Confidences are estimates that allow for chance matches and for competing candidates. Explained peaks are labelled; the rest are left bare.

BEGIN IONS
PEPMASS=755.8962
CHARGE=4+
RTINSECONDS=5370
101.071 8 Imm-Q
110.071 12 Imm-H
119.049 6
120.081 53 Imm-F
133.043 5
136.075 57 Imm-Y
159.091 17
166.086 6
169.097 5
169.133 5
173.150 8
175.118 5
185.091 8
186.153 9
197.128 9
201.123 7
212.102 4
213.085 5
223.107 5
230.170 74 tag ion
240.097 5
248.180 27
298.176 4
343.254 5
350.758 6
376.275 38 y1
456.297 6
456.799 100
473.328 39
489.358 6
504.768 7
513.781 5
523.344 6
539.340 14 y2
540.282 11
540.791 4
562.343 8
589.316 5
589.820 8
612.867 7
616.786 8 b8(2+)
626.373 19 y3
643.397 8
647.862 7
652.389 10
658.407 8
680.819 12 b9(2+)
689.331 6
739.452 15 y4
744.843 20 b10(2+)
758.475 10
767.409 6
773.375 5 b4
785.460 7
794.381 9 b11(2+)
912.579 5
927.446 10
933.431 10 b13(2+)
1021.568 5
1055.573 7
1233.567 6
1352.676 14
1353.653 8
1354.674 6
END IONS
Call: [TMT6plex]-YDHQTQTEQQVYDIGFVLSYK[TMT6plex] 90%
Modifications: a TMT 6/10/11-plex tag on the N-terminus and a TMT 6/10/11-plex tag on K21
Explained intensity: 42%
Bond coverage: 10 of 20
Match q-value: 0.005
Source protein: C4b-binding protein alpha chain (C4BPA, Q28065)
Protein's organism: Bos taurus

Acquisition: The sample comes from Bos taurus. Conditions of this sample: strain: Holstein; material: blood plasma. Digestion was done with trypsin. Instrument | Q Exactive Plus.